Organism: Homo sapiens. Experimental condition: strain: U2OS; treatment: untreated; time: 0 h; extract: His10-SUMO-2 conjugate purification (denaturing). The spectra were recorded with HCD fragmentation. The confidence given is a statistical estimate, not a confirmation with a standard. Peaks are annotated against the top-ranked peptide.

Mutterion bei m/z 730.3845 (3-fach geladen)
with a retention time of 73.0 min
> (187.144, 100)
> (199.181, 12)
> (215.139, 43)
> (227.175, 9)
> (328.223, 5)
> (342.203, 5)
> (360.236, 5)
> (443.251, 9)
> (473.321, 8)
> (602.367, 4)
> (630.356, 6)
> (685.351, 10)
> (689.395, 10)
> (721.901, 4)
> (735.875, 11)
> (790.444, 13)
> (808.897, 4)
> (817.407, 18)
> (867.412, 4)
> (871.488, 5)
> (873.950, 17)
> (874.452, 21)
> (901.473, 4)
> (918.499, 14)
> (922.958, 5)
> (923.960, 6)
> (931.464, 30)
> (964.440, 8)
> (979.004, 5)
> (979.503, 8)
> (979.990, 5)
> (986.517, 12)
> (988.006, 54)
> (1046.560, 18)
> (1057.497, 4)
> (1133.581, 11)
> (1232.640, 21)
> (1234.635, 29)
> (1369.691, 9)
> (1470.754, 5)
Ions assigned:
| m/z | ion |
|---|---|
| 360.236 | y3 +GRK |
| 473.321 | y4 +L |
| 602.367 | y5 +E |
| 689.395 | y6 +S |
| 790.444 | y7 +T |
| 918.499 | y8 +Q |
| 1046.560 | y9 +Q |
| 1232.640 | y10 +W |
| 1369.691 | y11 +H |
| 685.351 | y11^2+ |
| 1470.754 | y12 +T |
| 735.875 | y12^2+ |
| 817.407 | y13^2+ +Y |
| 873.950 | y14^2+ +I |
| 931.464 | y15^2+ +D |
| 988.006 | y16^2+ +L |
| 215.139 | b2 +TL |
| 328.223 | b3 +L |
| 443.251 | b4 +D |
| 901.473 | y8-NH3 |
| 808.897 | y13-NH3^2+ |
| 922.958 | y15-NH3^2+ |
| 979.004 | y16-H2O^2+ |
| 187.144 | a2 |
| 199.181 | LL-CO internal |
| 227.175 | LL internal |
| 342.203 | LLD internal |
| 874.452 | y14^2+ iso1 |
| 979.503 | y16-H2O^2+ iso1 |
Sequence: TLLDIYTHWQQTSELGRK, firm, 99%
Calculated mass: 2188.1277 Da; Matched intensity: 84%; Backbone bonds with an ion: 14 of 17; Protein: Treacle protein (TCOF1, Q13428); Observed mass: 2188.132 Da